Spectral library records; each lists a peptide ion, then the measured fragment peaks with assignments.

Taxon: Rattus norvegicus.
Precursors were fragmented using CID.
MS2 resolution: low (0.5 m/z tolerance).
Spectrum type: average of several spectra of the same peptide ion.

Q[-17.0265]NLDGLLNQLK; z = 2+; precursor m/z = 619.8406
{260.20, 113} <y2>
{339.10, 195} <b3>
{356.10, 114}
{371.30, 68} <y3-NH3>
{388.30, 149} <y3>
{454.10, 136} <b4>
{455.20, 75}
{469.30, 91}
{498.50, 80}
{502.30, 999} <y4>
{503.40, 144} <y4 isotope>
{507.30, 86} <y9 2+>
{511.20, 452} <b5>
{512.30, 67} <b5 isotope>
{578.00, 102}
{592.40, 66}
{596.20, 70} <a6>
{597.30, 148} <y5-H2O>
{598.30, 358} <y5-NH3>
{599.30, 289}
{600.30, 74}
{602.40, 490}
{603.50, 98}
{606.20, 107} <b6-H2O>
{610.70, 318} <parent-H2O 2+>
{611.50, 241}
{624.20, 77} <b6>
{719.20, 112}
{737.10, 746}
{738.20, 170}
{785.40, 272} <y7>
{834.10, 248}
{835.50, 302}
{851.30, 78} <b8>
{900.50, 176} <y8>
{979.40, 203} <b9>
{1074.40, 114} <b10-H2O>
{1075.50, 78}
{1092.50, 481} <b10>
{1093.40, 182} <b10 isotope>
Probability correct: 99%

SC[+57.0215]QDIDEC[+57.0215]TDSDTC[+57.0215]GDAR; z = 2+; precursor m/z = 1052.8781
{578.30, 202} <y5>
{604.10, 216} <b5>
{679.40, 435} <y6>
{719.30, 204} <b6>
{794.30, 226} <y7>
{848.20, 221} <b7>
{881.30, 584} <y8>
{882.40, 279} <y8 isotope>
{916.00, 233}
{929.40, 228} <y16 2+>
{977.00, 271}
{996.30, 386} <y9>
{997.60, 242}
{998.50, 269}
{1008.50, 189}
{1022.50, 265}
{1033.10, 277}
{1034.60, 479}
{1035.50, 481}
{1036.70, 224}
{1097.30, 464} <y10>
{1097.80, 244}
{1098.40, 248}
{1206.30, 180} <b10-H2O>
{1224.30, 248} <b10>
{1225.50, 231} <b10 isotope>
{1257.40, 613} <y11>
{1258.20, 340}
{1368.40, 196} <y12-H2O>
{1386.40, 477} <y12>
{1387.60, 274} <y12 isotope>
{1426.20, 241}
{1427.10, 205}
{1501.40, 999} <y13>
{1502.40, 521} <y13 isotope>
{1503.60, 202}
{1578.70, 185}
{1614.80, 183}
{1841.60, 194} <b16-H2O>
{1859.50, 210} <b16>
Probability correct: 99%

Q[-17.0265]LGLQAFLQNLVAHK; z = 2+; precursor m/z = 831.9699
{355.20, 170} <y3>
{395.20, 144} <b4>
{454.30, 149} <y4>
{523.20, 182} <b5>
{594.30, 999} <b6>
{595.20, 262} <b6 isotope>
{626.20, 186}
{634.90, 113} <y11 2+>
{681.30, 265} <y6>
{682.40, 102} <y6 isotope>
{699.60, 76}
{720.10, 137} <y13 2+>
{741.20, 246} <b7>
{765.30, 112}
{791.40, 77} <y7-H2O>
{792.50, 222} <y7-NH3>
{795.50, 83}
{801.00, 137}
{809.40, 411} <y7>
{810.30, 314}
{811.80, 76}
{813.00, 123}
{814.20, 168}
{822.10, 126}
{823.50, 154}
{905.60, 89}
{922.50, 558} <y8>
{923.60, 233} <y8 isotope>
{976.10, 91}
{1051.70, 76} <y9-H2O>
{1069.50, 682} <y9>
{1070.50, 298} <y9 isotope>
{1123.60, 74} <y10-NH3>
{1140.50, 575} <y10>
{1141.60, 272} <y10 isotope>
{1209.50, 401} <b11>
{1210.60, 158} <b11 isotope>
{1268.60, 81} <y11>
{1516.60, 134} <b14>
{1517.60, 93} <b14 isotope>
Probability correct: 99%